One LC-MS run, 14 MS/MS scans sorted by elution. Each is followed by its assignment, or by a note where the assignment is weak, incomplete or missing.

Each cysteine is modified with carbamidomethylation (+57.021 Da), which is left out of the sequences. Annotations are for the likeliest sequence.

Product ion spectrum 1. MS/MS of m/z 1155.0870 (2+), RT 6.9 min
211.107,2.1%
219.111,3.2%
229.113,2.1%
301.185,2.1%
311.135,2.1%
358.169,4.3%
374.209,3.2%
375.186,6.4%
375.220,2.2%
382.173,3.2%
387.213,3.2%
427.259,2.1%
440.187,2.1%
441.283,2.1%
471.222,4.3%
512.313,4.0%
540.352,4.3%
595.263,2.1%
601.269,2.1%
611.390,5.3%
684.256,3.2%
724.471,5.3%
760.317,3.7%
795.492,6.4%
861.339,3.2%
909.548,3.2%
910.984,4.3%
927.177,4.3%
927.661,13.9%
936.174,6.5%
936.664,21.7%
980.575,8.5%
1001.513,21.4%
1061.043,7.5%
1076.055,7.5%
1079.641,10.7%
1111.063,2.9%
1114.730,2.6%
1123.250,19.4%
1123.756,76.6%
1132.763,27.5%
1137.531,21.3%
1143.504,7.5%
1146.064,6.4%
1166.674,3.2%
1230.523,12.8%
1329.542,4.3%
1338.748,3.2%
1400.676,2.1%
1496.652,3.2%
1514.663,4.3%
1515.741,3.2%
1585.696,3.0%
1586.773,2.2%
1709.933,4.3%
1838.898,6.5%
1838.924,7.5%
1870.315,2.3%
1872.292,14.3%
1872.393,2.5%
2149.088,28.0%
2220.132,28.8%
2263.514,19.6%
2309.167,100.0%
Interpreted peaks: {"2309.17": "precursor", "2220.13": "b21", "2149.09": "b20", "1001.51": "b19^2", "1230.52": "y11", "1079.64": "b11", "980.58": "b10", "1143.50": "y10", "1838.92": "b18", "795.49": "b8", "1146.06": "precursor-H2O^2", "724.47": "b7", "471.22": "y4", "1514.66": "y14", "358.17": "internal-NKD", "910.98": "b18-H2O^2", "1709.93": "b17", "382.17": "internal-YFA", "909.55": "b9", "1166.67": "b12", "1496.65": "y14-H2O", "1585.70": "y15"}
Likeliest peptide: LVEVVAIANAVSGNKDEEYFAA, almost certain, 99%
Mods: none
Mass error: +0.3 ppm
Observed mass: 2308.159 Da

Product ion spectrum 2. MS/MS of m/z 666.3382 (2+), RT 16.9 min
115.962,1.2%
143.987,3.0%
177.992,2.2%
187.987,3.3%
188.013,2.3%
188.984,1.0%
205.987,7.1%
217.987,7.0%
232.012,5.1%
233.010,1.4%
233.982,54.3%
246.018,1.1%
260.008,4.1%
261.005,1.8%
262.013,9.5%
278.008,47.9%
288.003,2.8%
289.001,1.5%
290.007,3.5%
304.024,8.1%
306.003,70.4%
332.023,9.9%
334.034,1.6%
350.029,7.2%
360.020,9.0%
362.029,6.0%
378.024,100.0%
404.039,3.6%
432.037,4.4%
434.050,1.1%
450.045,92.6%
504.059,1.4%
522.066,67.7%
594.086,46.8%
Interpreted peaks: no ion series assigned
Likeliest peptide: DSRFGSPGVANPK, about even, 45%
Observed mass: 1330.662 Da

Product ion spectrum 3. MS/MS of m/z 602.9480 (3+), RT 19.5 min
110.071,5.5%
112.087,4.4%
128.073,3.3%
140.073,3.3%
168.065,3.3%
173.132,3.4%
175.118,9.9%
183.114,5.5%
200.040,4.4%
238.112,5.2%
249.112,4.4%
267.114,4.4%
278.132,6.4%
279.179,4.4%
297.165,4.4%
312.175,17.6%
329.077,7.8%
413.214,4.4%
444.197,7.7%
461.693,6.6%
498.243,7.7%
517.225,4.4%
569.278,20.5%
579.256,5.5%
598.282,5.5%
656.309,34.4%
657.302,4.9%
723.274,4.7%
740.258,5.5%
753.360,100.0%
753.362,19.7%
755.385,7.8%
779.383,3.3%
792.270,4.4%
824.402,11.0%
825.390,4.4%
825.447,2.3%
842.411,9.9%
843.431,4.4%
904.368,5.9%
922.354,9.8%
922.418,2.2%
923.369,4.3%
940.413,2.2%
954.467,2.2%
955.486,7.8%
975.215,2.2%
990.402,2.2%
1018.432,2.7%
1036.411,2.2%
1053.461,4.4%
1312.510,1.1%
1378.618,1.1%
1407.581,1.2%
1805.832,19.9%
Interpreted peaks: {"656.31": "y6", "569.28": "y5", "753.36": "y7", "312.18": "y2", "842.41": "b8-H3PO4", "175.12": "y1", "955.49": "b9-H3PO4", "498.24": "y4", "110.07": "Imm-H", "112.09": "Imm-R-NH3", "517.23": "y9^2", "1053.46": "b9"}
Likeliest peptide: LNSM[Oxidation]PTLS[Phospho]IPSAGEHR isolated at M+1, more likely than not, 70%; alternatively LNS[Phospho]M[Oxidation]PTLSIPSAGEHR isolated at M+1, less likely, 20%; alternatively LNSM[Oxidation]PT[Phospho]LSIPSAGEHR isolated at M+1, less likely, 5%
Observed mass: 1805.822 Da (M+1 peak)

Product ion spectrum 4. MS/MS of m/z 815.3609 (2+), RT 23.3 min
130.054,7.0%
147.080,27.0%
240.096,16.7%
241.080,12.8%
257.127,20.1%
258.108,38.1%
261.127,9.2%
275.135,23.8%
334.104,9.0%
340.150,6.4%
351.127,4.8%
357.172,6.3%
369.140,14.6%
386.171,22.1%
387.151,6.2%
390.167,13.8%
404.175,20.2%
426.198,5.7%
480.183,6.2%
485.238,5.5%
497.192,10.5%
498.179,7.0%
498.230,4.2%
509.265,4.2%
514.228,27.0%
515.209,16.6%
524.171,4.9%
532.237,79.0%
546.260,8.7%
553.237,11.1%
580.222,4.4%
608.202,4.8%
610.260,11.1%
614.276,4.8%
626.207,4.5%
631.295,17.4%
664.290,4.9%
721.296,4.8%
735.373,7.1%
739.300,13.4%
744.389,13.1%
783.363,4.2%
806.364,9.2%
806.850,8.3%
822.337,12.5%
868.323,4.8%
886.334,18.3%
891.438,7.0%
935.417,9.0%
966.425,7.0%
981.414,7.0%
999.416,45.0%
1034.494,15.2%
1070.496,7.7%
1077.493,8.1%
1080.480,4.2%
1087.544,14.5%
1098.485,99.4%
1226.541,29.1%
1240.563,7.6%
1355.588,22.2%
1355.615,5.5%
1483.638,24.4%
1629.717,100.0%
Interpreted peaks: no ion series assigned
Likeliest peptide: unidentified
Observed mass: 1628.707 Da

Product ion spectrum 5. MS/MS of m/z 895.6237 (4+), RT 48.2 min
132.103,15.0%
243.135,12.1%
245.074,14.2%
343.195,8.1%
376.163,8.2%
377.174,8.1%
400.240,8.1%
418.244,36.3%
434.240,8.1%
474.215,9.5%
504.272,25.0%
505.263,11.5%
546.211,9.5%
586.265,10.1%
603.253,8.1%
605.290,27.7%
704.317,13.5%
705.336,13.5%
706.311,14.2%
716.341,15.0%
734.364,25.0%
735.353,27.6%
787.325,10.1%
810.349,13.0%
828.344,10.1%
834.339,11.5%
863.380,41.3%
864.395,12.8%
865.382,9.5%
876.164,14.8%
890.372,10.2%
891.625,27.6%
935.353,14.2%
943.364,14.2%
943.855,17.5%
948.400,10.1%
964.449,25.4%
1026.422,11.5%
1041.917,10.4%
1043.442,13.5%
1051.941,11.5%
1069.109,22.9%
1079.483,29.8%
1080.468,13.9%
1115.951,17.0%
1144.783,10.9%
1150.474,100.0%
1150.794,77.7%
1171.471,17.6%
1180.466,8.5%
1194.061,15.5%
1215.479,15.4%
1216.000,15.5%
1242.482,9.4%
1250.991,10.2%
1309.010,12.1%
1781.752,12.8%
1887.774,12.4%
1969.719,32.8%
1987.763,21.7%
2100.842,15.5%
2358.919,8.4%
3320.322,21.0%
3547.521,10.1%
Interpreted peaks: {"1150.79": "y30^3", "1969.72": "b17-H2O", "1079.48": "y9", "964.45": "y8", "504.27": "y4", "734.36": "y6", "1987.76": "b17", "1171.47": "b20-NH3^2", "943.86": "b16^2", "2100.84": "b18", "1215.48": "b21^2", "716.34": "y6-H2O", "132.10": "y1", "935.35": "b16-NH3^2", "243.14": "y2-H2O", "834.34": "b22^3", "1041.92": "b18-H2O^2", "1250.99": "b22^2", "474.22": "y8-NH3^2", "1242.48": "b22-NH3^2", "2358.92": "b20"}
Likeliest peptide: ESGEYDHN[Deamidated]EELDHSDQTLEEAADTEETKDEL, less likely, 35%; alternatively ESGEYDHNEELDHSDQ[Deamidated]TLEEAADTEETKDEL, less likely, 25%; alternatively ESGEYDHNEELDHSDQTLEEAADTEETKDEL isolated at M+1, less likely, 20%
Observed mass: 3578.466 Da

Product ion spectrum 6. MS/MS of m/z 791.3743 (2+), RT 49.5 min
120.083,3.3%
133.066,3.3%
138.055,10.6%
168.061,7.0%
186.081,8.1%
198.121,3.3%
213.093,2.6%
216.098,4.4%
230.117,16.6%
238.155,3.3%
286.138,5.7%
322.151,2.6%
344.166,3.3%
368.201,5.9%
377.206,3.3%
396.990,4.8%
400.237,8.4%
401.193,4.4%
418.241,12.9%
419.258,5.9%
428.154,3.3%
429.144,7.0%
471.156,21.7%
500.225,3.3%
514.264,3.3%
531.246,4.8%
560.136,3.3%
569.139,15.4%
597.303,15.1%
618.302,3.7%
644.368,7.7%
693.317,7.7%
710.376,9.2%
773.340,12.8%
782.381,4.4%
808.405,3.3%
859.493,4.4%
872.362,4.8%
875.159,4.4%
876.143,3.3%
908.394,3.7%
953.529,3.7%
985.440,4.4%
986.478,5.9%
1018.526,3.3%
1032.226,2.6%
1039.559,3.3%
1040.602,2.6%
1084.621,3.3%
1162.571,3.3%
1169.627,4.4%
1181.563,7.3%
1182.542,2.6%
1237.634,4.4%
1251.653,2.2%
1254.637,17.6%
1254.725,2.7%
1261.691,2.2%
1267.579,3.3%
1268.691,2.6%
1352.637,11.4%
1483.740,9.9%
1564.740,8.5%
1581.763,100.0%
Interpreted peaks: {"1254.64": "b12-H3PO4", "230.12": "y2", "597.30": "y6", "1352.64": "b12", "710.38": "y7", "1181.56": "b10", "872.36": "b7", "531.25": "b5-H3PO4", "216.10": "b2", "782.38": "precursor-H2O^2", "985.44": "b8", "1169.63": "y11-H3PO4", "953.53": "y9", "120.08": "Imm-F", "1267.58": "y11", "1268.69": "y12-H3PO4"}
Likeliest peptide: SQVS[Phospho]FSRLPVGNPN, highly likely, 95%
Mods: phosphorylation on S4
Mass error: -0.5 ppm
Observed mass: 1580.734 Da

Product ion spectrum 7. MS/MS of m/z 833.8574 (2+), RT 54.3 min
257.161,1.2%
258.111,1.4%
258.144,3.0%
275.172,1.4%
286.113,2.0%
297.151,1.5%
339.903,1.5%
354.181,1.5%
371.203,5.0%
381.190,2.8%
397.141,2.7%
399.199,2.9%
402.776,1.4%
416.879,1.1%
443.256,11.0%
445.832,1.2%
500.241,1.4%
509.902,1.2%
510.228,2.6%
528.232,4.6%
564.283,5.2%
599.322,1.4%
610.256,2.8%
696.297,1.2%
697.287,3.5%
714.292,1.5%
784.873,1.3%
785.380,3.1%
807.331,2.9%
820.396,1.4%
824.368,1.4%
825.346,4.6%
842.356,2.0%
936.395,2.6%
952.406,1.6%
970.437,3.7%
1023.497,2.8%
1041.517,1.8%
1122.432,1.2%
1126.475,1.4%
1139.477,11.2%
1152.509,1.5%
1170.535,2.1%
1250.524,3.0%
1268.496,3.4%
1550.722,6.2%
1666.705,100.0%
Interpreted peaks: {"1666.71": "precursor", "1139.48": "y10", "443.26": "y4", "371.20": "a6", "528.23": "b7", "825.35": "y7", "970.44": "b11", "697.29": "y6", "1268.50": "y11", "258.14": "y2-NH3", "1250.52": "y11-H2O", "399.20": "b6", "807.33": "y7-H2O", "381.19": "b6-H2O", "610.26": "y5", "936.40": "y8-NH3", "510.23": "b7-H2O", "1170.54": "y11-H3PO4", "286.11": "b5", "842.36": "b10", "1041.52": "y10-H3PO4", "952.41": "b11-H2O", "714.29": "b9", "599.32": "y6-H3PO4", "1126.48": "b13-H3PO4", "275.17": "y2", "500.24": "a7", "824.37": "b10-H2O", "784.87": "precursor-H3PO4^2", "257.16": "y2-H2O", "1122.43": "y10-NH3", "696.30": "b9-H2O"}
Likeliest peptide: GGGGGLEGEQQSS[Phospho]PAQK, almost certain, 98%
Mods: phosphorylation on S13
Mass error: +0.4 ppm
Observed mass: 1665.700 Da

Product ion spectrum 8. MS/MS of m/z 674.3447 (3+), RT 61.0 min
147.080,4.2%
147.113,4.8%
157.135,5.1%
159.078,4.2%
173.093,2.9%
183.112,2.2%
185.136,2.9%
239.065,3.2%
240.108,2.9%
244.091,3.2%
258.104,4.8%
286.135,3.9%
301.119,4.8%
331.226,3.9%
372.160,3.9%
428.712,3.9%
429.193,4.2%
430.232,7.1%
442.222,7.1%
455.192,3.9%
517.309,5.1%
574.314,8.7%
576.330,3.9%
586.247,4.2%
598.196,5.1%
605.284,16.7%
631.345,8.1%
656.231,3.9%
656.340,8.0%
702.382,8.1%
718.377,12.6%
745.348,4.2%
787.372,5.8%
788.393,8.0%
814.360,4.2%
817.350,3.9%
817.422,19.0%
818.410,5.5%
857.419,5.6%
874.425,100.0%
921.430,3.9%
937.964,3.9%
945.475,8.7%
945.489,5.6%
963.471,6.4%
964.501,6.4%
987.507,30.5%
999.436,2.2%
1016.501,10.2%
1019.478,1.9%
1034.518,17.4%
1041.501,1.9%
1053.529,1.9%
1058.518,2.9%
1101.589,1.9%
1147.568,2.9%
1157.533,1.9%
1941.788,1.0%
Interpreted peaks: {"874.43": "y9", "987.51": "y10", "1034.52": "b10", "605.28": "b5", "718.38": "b6", "1016.50": "b10-H2O", "945.48": "b9-H2O", "631.35": "y6", "702.38": "y7", "788.39": "b7-NH3", "442.22": "b4", "963.47": "b9", "157.14": "a2", "147.11": "y1", "159.08": "internal-SA", "428.71": "y9-H2O^2", "244.09": "internal-GDA", "1041.50": "y11-NH3"}
Likeliest peptide: LAEQYLSSAALGDANADAIK, highly likely, 90%
Mods: none
Mass error: +0.5 ppm
Observed mass: 2020.012 Da

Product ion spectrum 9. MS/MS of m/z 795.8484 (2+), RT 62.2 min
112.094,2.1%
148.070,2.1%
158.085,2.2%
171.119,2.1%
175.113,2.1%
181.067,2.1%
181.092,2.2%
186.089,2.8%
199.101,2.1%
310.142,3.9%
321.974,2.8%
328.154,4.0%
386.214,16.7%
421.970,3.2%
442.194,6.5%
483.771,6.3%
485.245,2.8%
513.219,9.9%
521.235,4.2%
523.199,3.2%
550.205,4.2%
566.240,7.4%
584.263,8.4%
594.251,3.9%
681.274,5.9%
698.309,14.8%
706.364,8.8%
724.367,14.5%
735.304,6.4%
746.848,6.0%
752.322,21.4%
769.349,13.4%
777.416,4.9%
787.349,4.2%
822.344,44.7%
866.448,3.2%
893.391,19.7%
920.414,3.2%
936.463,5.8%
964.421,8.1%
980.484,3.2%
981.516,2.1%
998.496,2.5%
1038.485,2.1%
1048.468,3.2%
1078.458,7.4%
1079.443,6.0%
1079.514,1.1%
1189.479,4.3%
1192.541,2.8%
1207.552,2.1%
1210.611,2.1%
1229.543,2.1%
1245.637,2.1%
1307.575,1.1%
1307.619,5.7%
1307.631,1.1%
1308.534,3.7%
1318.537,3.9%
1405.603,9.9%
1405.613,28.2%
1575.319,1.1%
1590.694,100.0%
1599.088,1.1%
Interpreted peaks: {"1590.69": "precursor", "822.34": "y8", "1405.61": "y14", "752.32": "b8-NH3", "893.39": "y9", "386.21": "y4", "698.31": "b7", "724.37": "y8-H3PO4", "769.35": "b8", "584.26": "internal-PTENAA", "964.42": "y10", "1078.46": "y11", "442.19": "internal-PTEN", "746.85": "precursor-H3PO4^2", "681.27": "b7-NH3", "1189.48": "y12-H2O", "787.35": "precursor-NH3^2", "1308.53": "y13", "866.45": "y10-H3PO4", "920.41": "b10-NH3", "980.48": "y11-H3PO4", "186.09": "b2", "1038.49": "b11", "1307.63": "y14-H3PO4"}
Likeliest peptide: NAPTENAAPATS[Phospho]PGGR, almost certain, 98%
Mods: phosphorylation on S12
Mass error: -0.8 ppm
Observed mass: 1589.682 Da

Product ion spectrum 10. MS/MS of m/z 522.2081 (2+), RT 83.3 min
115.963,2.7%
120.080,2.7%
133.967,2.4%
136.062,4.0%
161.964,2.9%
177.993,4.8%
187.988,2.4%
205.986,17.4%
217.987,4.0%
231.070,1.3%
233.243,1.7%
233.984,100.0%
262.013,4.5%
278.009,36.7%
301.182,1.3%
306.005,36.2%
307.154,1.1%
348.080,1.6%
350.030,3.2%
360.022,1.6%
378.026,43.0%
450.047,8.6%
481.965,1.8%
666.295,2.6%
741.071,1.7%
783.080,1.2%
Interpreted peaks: no ion series assigned
Likeliest peptide: no reliable match
Observed mass: 1042.402 Da

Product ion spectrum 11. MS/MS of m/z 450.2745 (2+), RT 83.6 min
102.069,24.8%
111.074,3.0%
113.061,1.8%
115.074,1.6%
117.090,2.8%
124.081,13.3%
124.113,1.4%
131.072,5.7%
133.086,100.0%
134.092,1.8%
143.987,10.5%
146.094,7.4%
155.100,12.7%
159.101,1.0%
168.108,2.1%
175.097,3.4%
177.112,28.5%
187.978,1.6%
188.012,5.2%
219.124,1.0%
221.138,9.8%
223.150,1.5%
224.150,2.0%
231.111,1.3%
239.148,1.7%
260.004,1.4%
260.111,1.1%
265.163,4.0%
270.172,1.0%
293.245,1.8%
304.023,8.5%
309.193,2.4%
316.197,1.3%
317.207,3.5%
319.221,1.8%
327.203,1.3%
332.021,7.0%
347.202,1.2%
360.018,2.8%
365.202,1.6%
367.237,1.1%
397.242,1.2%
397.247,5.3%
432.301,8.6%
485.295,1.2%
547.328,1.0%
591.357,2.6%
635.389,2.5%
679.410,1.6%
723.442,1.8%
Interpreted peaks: no ion series assigned
Likeliest peptide: not identified
Observed mass: 898.534 Da

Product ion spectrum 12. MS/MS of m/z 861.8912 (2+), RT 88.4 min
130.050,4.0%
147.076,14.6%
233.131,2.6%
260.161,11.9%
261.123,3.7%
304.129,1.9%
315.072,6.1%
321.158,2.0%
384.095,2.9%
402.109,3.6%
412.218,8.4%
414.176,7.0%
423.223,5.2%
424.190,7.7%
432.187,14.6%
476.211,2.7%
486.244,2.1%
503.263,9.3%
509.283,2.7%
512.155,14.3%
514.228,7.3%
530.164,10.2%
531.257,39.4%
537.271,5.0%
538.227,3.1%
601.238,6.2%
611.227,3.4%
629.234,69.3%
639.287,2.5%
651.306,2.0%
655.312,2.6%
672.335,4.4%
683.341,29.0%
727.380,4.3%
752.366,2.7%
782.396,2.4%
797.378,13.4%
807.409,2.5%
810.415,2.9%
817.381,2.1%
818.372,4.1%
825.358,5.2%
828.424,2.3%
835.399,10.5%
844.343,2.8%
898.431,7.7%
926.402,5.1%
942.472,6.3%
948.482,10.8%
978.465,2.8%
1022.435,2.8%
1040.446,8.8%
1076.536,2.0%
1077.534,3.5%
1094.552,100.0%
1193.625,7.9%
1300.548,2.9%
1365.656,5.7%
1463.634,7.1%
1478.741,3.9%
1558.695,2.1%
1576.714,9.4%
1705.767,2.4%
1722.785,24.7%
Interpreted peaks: {"1094.55": "y9", "629.23": "b5", "531.26": "b5-H3PO4", "683.34": "y5", "1722.79": "precursor", "432.19": "b4-H3PO4", "147.08": "y1", "512.16": "b4-H2O", "797.38": "y6", "260.16": "y2", "530.16": "b4", "1576.71": "b13", "1040.45": "b9", "412.22": "internal-SQVP", "1193.63": "y10", "424.19": "internal-PYY", "898.43": "y7", "1463.63": "b12", "942.47": "b9-H3PO4", "601.24": "a5", "315.07": "b2", "1365.66": "b12-H3PO4", "825.36": "b7", "423.22": "y3", "926.40": "b8", "537.27": "internal-PYYI", "672.34": "internal-PVTNPY", "727.38": "b7-H3PO4", "130.05": "y1-NH3", "1478.74": "b13-H3PO4", "261.12": "internal-PY", "402.11": "b3", "1077.53": "y9-NH3", "611.23": "b5-H2O", "538.23": "internal-NPYY", "384.10": "b3-H2O", "1300.55": "b11", "1022.44": "b9-H2O", "476.21": "internal-TNPY", "233.13": "internal-PY-CO", "828.42": "b8-H3PO4", "1558.70": "b13-H2O", "1076.54": "y9-H2O", "304.13": "b3-H3PO4"}
Likeliest peptide: S[Phospho]FSQVPVTNPYYIQ, highly likely, 90%; alternatively SFS[Phospho]QVPVTNPYYIQ, less likely, 5%
Mods: phosphorylation on S1
Mass error: -1.4 ppm
Observed mass: 1721.768 Da

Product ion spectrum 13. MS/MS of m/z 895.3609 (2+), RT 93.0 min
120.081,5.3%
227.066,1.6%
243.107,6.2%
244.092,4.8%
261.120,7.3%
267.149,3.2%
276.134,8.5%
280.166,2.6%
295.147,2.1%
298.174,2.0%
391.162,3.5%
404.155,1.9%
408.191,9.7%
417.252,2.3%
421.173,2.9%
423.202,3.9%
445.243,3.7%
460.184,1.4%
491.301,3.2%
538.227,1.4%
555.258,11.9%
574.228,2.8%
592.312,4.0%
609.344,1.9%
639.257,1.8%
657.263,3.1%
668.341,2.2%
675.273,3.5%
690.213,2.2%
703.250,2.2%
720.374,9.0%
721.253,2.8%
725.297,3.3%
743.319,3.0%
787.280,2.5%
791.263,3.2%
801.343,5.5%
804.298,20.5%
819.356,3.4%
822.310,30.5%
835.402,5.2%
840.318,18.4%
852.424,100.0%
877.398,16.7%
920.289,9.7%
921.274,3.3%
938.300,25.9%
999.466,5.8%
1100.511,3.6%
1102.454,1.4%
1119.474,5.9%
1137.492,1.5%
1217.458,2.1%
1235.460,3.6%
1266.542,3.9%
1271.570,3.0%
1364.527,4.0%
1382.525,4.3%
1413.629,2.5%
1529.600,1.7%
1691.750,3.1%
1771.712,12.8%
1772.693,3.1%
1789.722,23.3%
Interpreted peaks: {"852.42": "y7", "938.30": "b8", "1789.72": "precursor", "840.32": "b8-H3PO4", "555.26": "y4", "920.29": "b8-H2O", "408.19": "y3", "720.37": "internal-PSLFFQ", "276.13": "internal-FQ", "261.12": "y2", "243.11": "y2-H2O", "999.47": "y8", "120.08": "Imm-F", "835.40": "y7-NH3", "244.09": "y2-NH3", "1382.53": "b12", "592.31": "internal-PSLFF", "1364.53": "b12-H2O", "423.20": "internal-FFQ", "445.24": "internal-PSLF", "1100.51": "y9", "1235.46": "b11", "391.16": "y3-NH3", "921.27": "b8-NH3", "267.15": "internal-FF-CO", "791.26": "b7", "1271.57": "y11", "421.17": "b4-H3PO4", "280.17": "internal-PSL-H2O", "690.21": "b6", "668.34": "y5", "1217.46": "b11-H2O", "295.15": "internal-FF", "298.17": "internal-PSL", "1529.60": "b13", "1137.49": "b11-H3PO4", "460.18": "internal-NTM[Oxidation]P", "538.23": "y4-NH3"}
Likeliest peptide: TSS[Phospho]YGNTM[Oxidation]PSLFFQN, about even, 45%; alternatively TS[Phospho]SYGNTM[Oxidation]PSLFFQN, about even, 40%; alternatively T[Phospho]SSYGNTM[Oxidation]PSLFFQN, less likely, 15%
Observed mass: 1788.707 Da

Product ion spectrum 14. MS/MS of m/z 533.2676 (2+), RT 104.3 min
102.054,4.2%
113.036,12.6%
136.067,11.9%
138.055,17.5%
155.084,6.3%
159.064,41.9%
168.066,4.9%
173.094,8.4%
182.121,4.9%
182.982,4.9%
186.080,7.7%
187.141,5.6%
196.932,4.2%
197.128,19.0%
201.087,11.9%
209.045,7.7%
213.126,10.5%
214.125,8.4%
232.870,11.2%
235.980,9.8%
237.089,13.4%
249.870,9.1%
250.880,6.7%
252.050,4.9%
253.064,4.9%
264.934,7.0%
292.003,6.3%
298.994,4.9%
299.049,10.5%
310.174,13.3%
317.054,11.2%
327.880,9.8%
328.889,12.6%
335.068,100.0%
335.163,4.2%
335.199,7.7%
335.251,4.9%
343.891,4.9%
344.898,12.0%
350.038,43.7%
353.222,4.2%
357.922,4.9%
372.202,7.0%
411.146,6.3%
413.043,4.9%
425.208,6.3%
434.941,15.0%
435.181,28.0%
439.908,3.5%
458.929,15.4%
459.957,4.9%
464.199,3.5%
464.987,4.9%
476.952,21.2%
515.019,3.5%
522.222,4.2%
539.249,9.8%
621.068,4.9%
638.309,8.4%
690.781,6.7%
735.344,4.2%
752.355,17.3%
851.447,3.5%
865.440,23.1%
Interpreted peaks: {"865.44": "y7", "752.36": "y6", "310.17": "y2", "201.09": "b2", "539.25": "y4", "173.09": "a2", "638.31": "y5", "425.21": "y3", "102.05": "Imm-E", "522.22": "y4-NH3", "735.34": "y6-NH3"}
Likeliest peptide: AELNVNDYK, highly likely, 85%
Mods: none
Mass error: +6.4 ppm
Observed mass: 1064.521 Da

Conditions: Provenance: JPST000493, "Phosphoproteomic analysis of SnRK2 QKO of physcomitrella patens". Sample conditions: organism: Physcomitrella patens. Protease: trypsin. Which instrument? TripleTOF 5600.